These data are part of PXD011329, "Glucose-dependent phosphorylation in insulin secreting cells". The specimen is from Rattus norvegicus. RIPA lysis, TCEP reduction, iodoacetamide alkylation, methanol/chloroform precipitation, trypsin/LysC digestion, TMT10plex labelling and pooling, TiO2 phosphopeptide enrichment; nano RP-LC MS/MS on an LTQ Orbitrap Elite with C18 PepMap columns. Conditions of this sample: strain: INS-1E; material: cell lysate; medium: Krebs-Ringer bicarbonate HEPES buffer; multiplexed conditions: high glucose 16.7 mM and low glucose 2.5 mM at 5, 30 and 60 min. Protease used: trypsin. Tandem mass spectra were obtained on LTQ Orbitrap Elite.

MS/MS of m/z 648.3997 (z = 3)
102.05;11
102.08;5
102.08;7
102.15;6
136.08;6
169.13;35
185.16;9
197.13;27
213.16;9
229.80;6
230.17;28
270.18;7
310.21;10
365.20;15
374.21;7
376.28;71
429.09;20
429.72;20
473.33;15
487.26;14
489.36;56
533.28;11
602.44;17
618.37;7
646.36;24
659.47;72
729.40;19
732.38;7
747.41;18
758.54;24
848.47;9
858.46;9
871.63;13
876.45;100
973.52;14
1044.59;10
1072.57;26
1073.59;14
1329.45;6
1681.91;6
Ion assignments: {"376.28": "y1 +K(+229.16)", "489.36": "y2 +L", "602.44": "y3 +L", "659.47": "y4 +G", "758.54": "y5 +V", "533.28": "b3 +(+229.16)-ESS", "646.36": "b4 +L", "747.41": "b5 +T", "876.45": "b6 +E", "1072.57": "b8 +PV", "729.40": "b5-H2O", "618.37": "a4", "169.13": "int(PV-CO)", "185.16": "int(VI-CO)", "197.13": "int(PV)", "213.16": "int(VI)", "270.18": "int(IVG)", "310.21": "int(PVI)", "102.05": "imm. E", "230.17": "cleaved tag"}
Peptide candidates:
1. (+229.16)-ESSLTEPVIVGLLK(+229.16): almost certain, 99%
Chemical formula: C83[13C]8H157N17[15N]2O26; Calculated monoisotopic mass: 1942.1756 Da; Intensity explained: 74%; Bonds covered: 10 of 13; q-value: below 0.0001; Source protein: Serine/threonine-protein phosphatase 2A 56 kDa regulatory subunit (Ppp2r5d, A0A8I6A6K6); Residues: 423-436; Residues whose order the peaks leave open: E1-S3, P7-V8